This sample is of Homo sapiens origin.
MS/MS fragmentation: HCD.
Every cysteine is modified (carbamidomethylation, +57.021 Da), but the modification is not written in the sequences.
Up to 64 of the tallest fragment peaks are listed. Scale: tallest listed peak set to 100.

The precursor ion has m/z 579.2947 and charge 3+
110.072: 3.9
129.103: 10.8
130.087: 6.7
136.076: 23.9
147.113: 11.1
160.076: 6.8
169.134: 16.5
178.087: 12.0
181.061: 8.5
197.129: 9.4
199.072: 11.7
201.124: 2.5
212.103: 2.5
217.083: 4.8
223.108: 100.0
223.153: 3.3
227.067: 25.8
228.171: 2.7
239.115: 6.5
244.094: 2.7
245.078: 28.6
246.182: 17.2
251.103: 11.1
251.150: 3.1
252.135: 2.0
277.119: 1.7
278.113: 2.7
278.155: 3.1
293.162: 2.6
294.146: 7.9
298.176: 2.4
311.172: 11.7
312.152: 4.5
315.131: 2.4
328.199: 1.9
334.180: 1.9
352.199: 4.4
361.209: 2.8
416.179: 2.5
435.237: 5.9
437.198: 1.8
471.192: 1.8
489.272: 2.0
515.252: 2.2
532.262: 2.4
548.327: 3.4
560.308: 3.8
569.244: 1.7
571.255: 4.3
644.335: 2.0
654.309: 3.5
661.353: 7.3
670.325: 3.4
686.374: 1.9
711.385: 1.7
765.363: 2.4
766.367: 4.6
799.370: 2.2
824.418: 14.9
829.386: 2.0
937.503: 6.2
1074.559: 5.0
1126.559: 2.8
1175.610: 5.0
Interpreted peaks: 147.113 is y(1) +K; 246.182 is y(2) +V; 361.209 is y(3) +D; 489.272 is y(4) +Q; 560.308 is y(5) +A; 661.353 is y(6) +T; 824.418 is y(7) +Y; 937.503 is y(8) +I; 1074.559 is y(9) +H; 1175.610 is y(10) +T; 686.374 is y(12)++ +PV; 251.103 is b(2) +SY; 799.370 is b(7); 129.103 is y(1)-H2O; 130.087 is y(1)-NH3; 228.171 is y(2)-H2O; 223.108 is a(2); 169.134 is int(PV-CO); 197.129 is int(PV); 201.124 is int(VT); 212.103 is int(NP); 239.115 is int(TH); 244.094 is int(QD); 251.150 is int(HI); 278.113 is int(YN); 298.176 is int(PVT); 311.172 is int(NPV); 315.131 is int(AQD); 352.199 is int(THI); 416.179 is int(TAQD); 435.237 is int(PVTH); 711.385 is int(PVTHIY); 110.072 is imm H; 136.076 is imm Y
Candidates: {"SYNPVTHIYTAQDVK": "confident"}
Mods: none; Mass error: +2.6 ppm; Protein match: Beta-hexosaminidase subunit alpha (HEXA, P06865); Residues: 226-240; Organism: Homo sapiens; Observed mass: 1734.862 Da; Order taken from the database: S1-Y2, P4-V5